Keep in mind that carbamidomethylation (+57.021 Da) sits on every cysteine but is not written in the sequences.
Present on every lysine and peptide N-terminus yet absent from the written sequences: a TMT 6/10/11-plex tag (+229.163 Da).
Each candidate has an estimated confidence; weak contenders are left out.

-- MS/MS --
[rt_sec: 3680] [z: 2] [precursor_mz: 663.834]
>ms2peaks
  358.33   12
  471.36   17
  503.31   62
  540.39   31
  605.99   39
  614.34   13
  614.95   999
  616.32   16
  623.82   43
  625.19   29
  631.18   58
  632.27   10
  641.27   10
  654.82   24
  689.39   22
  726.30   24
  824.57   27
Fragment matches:
b2	471.36
y5	503.31
b3-H3PO4	540.39
prec-H3PO4²⁺	614.95
prec-H2O²⁺	654.82
y7	689.39
b5-H3PO4	726.30
b5	824.57
Candidate sequences:
#1 QLS(ph)ADAAVSR (0.90)
Mods: phosphorylation on S3
Formula: C49[13C]4H93N15[15N]O21P
Taxon: Mus musculus
Neutral mass: 1325.653 Da
Order not shown by the fragments: Q1-L2, A4-D5, A6-R10

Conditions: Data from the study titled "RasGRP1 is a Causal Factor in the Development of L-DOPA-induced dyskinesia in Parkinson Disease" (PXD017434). Source species: Mus musculus. Sample details: material: striatum; treatment: L-DOPA; extract: phosphopeptide enrichment (Fe-NTA). The protein sample was treated with trypsin for digestion. Tandem mass spectra were obtained on Orbitrap Fusion by means of CID fragmentation. MS2 resolution: low (0.5 m/z tolerance).